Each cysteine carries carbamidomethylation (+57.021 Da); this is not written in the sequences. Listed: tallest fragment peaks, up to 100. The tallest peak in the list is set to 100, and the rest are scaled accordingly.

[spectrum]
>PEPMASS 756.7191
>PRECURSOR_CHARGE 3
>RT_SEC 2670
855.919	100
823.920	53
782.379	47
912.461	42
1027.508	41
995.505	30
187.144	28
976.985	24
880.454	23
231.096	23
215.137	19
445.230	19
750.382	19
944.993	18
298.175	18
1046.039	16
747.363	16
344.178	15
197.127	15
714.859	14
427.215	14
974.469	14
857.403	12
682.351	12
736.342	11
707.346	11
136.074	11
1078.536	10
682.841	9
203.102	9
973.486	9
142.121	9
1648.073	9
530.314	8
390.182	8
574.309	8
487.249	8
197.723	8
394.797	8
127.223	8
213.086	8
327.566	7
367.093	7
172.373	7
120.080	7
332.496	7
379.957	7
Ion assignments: 855.92 y14^2+, 823.92 b14^2+, 782.38 y13^2+, 912.46 y15^2+, 1027.51 y17^2+, 995.51 y17-CH4SO^2+, 187.14 a2, 976.99 y16^2+, 231.10 internal TE, 215.14 b2, 445.23 b4, 750.38 y13-CH4SO^2+, 298.18 b3-H2O, 344.18 internal TEL, 197.13 b2-H2O, 427.22 b4-H2O, 682.35 y11^2+, 736.34 y6, 203.10 internal TT, 213.09 internal TE-H2O, 120.08 imm(F)
Call: LTTELFAERPQFVNSVNM[Oxidation]R
Confidence in the match: fairly high
Modified residues: oxidation on M18
Calculated mass: 2267.1369 Da
Mass error: -0.6 ppm
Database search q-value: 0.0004
Protein match: Probable U2 small nuclear ribonucleoprotein A' (mog-2, Q9BLB6)

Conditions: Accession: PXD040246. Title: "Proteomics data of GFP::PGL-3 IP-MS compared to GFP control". In terms of species, the sample is from Caenorhabditis elegans. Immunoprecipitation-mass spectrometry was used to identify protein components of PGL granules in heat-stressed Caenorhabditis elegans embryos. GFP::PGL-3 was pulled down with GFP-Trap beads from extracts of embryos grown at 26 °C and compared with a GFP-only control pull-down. The sample: material: embryos; treatment: heat stress (26 °C); extract: GFP-Trap immunoprecipitation. The proteins underwent trypsin digestion. Instrument: Orbitrap Exploris 480; fragmentation: HCD.